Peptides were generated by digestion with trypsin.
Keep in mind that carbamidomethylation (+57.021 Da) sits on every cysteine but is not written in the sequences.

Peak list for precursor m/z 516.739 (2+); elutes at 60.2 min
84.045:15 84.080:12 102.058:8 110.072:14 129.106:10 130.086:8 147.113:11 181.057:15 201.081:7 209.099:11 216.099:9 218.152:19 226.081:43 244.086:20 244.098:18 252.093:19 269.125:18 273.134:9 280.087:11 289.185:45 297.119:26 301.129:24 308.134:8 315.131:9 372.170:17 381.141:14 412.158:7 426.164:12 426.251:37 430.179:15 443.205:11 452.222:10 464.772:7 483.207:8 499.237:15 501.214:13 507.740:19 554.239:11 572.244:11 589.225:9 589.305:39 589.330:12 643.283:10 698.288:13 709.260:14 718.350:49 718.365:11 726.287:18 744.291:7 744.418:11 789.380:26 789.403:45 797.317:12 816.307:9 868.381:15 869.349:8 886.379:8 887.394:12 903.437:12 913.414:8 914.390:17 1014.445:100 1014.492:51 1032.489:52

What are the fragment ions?
m/z 147.113: y(1) +K
m/z 218.152: y(2) +A
m/z 289.185: y(3) +A
m/z 426.251: y(4) +H
m/z 589.305: y(5) +Y
m/z 718.350: y(6) +E
m/z 789.380: y(7) +A
m/z 903.437: y(8) +N
m/z 452.222: y(8) 2+
m/z 315.131: b(3) +ENA
m/z 744.291: b(6) +EYH
m/z 886.379: b(8) +AA
m/z 130.086: y(1)-NH3
m/z 226.081: b(2)-H2O
m/z 297.119: b(3)-H2O
m/z 426.164: b(4)-H2O
m/z 589.225: b(5)-H2O
m/z 726.287: b(6)-H2O
m/z 797.317: b(7)-H2O
m/z 869.349: b(8)-NH3
m/z 216.099: a(2)
m/z 507.740: parent-H2O 2+
m/z 372.170: internal-YHA
m/z 443.205: internal-YHAA
m/z 84.045: E-H2O immonium
m/z 84.080: K-NH3 immonium
m/z 110.072: H immonium

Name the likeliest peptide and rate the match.
ENAEYHAAK
Match confidence: near certain, 99%

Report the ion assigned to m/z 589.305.
The signal at m/z 589.305 corresponds to y(5), namely the last 5 residues (YHAAK), charge 1+.

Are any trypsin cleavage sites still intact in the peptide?
It has none.

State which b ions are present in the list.
b3, b6 and b8.

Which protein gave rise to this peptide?
Transcription elongation factor GreA (greA, P64275, Helicobacter pylori), residues 44 to 52.